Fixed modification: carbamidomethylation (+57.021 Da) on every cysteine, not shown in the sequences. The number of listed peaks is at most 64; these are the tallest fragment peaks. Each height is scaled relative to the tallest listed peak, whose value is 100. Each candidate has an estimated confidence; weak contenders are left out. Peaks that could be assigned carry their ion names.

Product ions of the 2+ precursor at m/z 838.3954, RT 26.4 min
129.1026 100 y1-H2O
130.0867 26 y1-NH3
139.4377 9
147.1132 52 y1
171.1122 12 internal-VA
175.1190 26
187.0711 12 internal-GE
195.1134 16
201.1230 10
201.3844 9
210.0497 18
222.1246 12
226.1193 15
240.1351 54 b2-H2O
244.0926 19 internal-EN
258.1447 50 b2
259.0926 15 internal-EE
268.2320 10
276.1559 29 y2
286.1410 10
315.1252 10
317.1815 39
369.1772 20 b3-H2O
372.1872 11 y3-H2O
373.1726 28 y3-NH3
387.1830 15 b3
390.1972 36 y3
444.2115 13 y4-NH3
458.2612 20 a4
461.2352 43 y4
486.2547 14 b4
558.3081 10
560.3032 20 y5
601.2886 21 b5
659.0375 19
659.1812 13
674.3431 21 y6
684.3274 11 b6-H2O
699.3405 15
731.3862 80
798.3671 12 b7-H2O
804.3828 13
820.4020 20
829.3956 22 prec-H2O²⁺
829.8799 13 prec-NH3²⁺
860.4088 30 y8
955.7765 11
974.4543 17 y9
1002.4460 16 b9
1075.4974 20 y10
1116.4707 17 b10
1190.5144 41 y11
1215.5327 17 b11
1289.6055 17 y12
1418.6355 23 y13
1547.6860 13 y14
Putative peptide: KEEVDTNGENVANEK (almost certain)
Molecular formula: C67H110N20O30
Theoretical neutral mass: 1674.7697 Da
Precursor mass error: +3.9 ppm
Explained intensity: 71%
Protein match: A-to-I RNA editing regulator adr-1 (adr-1, Q9U3D6)
Organism: Caenorhabditis elegans
Observed mass: 1674.776 Da

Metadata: Organisms in this study: Caenorhabditis elegans and Homo sapiens. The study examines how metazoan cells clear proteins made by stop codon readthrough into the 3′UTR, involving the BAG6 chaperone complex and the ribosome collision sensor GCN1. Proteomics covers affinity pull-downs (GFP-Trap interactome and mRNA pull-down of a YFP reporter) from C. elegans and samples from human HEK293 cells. Peptides were generated by digestion with trypsin. These are HCD spectra acquired on Q Exactive HF.